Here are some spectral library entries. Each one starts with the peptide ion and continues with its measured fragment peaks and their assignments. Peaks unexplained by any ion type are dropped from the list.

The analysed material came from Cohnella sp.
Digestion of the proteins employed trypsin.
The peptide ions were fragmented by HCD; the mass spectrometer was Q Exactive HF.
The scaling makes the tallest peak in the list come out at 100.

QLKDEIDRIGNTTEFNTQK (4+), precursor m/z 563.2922
- peak 102.056 38 <imm E>
- peak 120.081 62 <imm F>
- peak 129.103 43 <y(1)-18>
- peak 130.087 13 <y(1)-17>
- peak 147.113 20 <y(1)>
- peak 203.104 8 <internal TT>
- peak 214.155 15 <a(2)>
- peak 257.162 9 <y(2)-18>
- peak 258.145 13 <y(2)-17>
- peak 275.172 12 <y(2)>
- peak 376.220 27 <y(3)>
- peak 468.250 11 <b(4)-17>
- peak 473.234 10 <y(4)-17>
- peak 490.263 42 <y(4)>
- peak 584.823 9 <b(10)(2+)>
- peak 597.290 16 <b(5)-17>
- peak 620.308 10 <y(5)-17>
- peak 632.838 31 <b(11)-18(2+)>
- peak 633.333 55 <b(11)-17(2+)>
- peak 637.331 91 <y(5)>
- peak 641.840 24 <b(11)(2+)>
- peak 683.361 39 <b(12)-18(2+)>
- peak 692.362 17 <b(12)(2+)>
- peak 733.880 19 <b(13)-18(2+)>
- peak 748.360 22 <y(6)-18>
- peak 762.377 11 <y(13)(2+)>
- peak 766.373 100 <y(6)>
- peak 798.411 14 <b(14)-18(2+)>
- peak 807.414 9 <b(14)(2+)>
- peak 867.423 16 <y(7)>
Posterior probability: 0.99

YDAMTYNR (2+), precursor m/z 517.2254
- peak 136.076 100 <imm Y>
- peak 175.120 52 <y(1)>
- peak 251.103 29 <a(2)>
- peak 279.097 45 <b(2)>
- peak 350.136 23 <b(3)>
- peak 452.224 12 <y(3)>
- peak 553.273 38 <y(4)>
- peak 684.314 21 <y(5)>
- peak 755.352 53 <y(6)>
- peak 870.376 32 <y(7)>
Posterior probability: 0.99

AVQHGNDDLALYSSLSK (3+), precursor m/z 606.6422
- peak 101.071 8 <imm Q>
- peak 110.072 18 <imm H>
- peak 129.102 43 <y(1)-18>
- peak 130.086 18 <y(1)-17>
- peak 136.076 59 <imm Y>
- peak 143.118 27 <a(2)>
- peak 147.113 32 <y(1)>
- peak 157.133 22 <internal LA-28>
- peak 171.113 14 <b(2)>
- peak 173.129 17 <internal SL-28>
- peak 185.128 15 <internal LA>
- peak 201.123 8 <internal SL>
- peak 223.108 10 <internal YS-28>
- peak 234.145 18 <y(2)>
- peak 251.103 11 <internal YS>
- peak 347.228 8 <y(3)>
- peak 419.179 15 <b(8)(2+)>
- peak 419.677 15 <b(8)(2+)+i>
- peak 434.258 14 <y(4)>
- peak 521.295 48 <y(5)>
- peak 597.791 17 <y(11)-17(2+)>
- peak 666.344 11 <y(6)-18>
- peak 684.357 100 <y(6)>
- peak 797.440 50 <y(7)>
- peak 837.345 86 <b(8)>
- peak 868.486 39 <y(8)>
- peak 950.443 37 <b(9)>
- peak 1021.476 57 <b(10)>
Posterior probability: 0.99

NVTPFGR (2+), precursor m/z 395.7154
- peak 120.081 21 <imm F>
- peak 175.120 47 <y(1)>
- peak 186.124 100 <a(2)>
- peak 214.119 32 <b(2)>
- peak 238.635 16 <y(4)(2+)>
- peak 289.160 8 <y(5)(2+)>
- peak 315.166 7 <b(3)>
- peak 379.206 7 <y(3)>
- peak 476.263 63 <y(4)>
- peak 577.311 99 <y(5)>
- peak 676.378 6 <y(6)>
Posterior probability: 0.90